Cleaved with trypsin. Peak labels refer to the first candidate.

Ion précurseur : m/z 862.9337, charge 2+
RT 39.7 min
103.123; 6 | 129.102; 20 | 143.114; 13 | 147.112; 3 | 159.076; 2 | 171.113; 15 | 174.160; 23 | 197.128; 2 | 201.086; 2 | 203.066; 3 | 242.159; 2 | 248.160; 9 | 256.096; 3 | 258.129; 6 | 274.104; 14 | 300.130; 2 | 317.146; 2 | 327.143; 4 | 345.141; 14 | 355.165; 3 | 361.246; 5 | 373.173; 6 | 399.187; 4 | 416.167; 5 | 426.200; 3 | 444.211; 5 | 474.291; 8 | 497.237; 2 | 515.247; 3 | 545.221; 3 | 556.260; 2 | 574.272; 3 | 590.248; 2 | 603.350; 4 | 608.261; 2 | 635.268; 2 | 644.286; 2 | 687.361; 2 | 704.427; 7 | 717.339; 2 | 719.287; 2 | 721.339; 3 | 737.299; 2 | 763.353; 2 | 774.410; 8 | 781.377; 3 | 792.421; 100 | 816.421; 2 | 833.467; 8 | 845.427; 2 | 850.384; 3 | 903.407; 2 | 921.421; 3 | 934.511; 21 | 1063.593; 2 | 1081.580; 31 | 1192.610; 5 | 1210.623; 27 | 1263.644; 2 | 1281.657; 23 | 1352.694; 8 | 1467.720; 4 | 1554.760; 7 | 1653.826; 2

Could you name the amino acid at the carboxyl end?
Lysine, symbol K.

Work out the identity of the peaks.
{"y1 +K": 147.112, "y2 +T": 248.160, "y3 +I": 361.246, "y6 +TEL": 704.427, "y7 +E": 833.467, "y8 +T": 934.511, "y9 +F": 1081.580, "y10 +E": 1210.623, "y11 +A": 1281.657, "y12 +A": 1352.694, "y13 +D": 1467.720, "y14 +S": 1554.760, "b2 +VA": 171.113, "b4 +SD": 373.173, "b5 +A": 444.211, "b6 +A": 515.247, "b7 +E": 644.286, "y1-18": 129.102, "y10-18": 1192.610, "y11-18": 1263.644, "b4-18": 355.165, "b5-18": 426.200, "b6-18": 497.237, "internal-AS": 159.076, "internal-AE": 201.086, "internal-SD": 203.066, "internal-ASD": 274.104, "internal-ASDA": 345.141}

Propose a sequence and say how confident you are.
1. VASDAAEFTETELITK | 0.99